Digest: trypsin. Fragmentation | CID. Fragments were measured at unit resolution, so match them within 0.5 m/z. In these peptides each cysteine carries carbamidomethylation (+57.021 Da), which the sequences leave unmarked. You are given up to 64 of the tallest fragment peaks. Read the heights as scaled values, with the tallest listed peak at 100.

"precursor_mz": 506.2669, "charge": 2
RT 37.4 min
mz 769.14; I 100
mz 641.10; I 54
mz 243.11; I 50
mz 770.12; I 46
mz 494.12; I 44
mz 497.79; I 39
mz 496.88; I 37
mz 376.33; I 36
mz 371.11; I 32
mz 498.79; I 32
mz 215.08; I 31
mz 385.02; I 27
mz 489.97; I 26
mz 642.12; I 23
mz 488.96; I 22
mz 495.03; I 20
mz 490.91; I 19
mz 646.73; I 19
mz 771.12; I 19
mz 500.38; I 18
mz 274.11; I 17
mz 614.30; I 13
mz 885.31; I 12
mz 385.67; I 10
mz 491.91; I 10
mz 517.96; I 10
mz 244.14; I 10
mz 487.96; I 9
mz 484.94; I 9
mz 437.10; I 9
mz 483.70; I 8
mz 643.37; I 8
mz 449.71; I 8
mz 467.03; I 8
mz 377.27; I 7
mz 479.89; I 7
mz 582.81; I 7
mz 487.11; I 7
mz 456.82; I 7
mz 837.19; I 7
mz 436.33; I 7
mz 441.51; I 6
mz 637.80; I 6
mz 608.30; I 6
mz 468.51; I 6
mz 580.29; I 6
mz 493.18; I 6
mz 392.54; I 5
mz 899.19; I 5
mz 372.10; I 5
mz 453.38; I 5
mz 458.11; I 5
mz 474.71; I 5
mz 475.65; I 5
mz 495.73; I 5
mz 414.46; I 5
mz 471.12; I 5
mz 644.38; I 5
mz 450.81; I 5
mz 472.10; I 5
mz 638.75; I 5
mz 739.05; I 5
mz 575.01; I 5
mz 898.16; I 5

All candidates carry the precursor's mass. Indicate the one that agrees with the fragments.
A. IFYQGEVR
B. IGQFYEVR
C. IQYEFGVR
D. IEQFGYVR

Pick D, IEQFGYVR. The matched b and y ions number 5 for A, 4 for B, 6 for C and 13 for D.

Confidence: very high
Annotation:
* 274.11 = y2+
* 437.10 = y3+
* 494.12 = y4+
* 641.10 = y5+
* 769.14 = y6+
* 385.02 = y6++
* 449.71 = y7++
* 243.11 = b2+
* 371.11 = b3+
* 517.96 = b4+
* 837.19 = b7+
* 215.08 = a2+
* 496.88 = precursor-H2O++
* 372.10 = b3+ M+1
* 642.12 = y5+ M+1
* 770.12 = y6+ M+1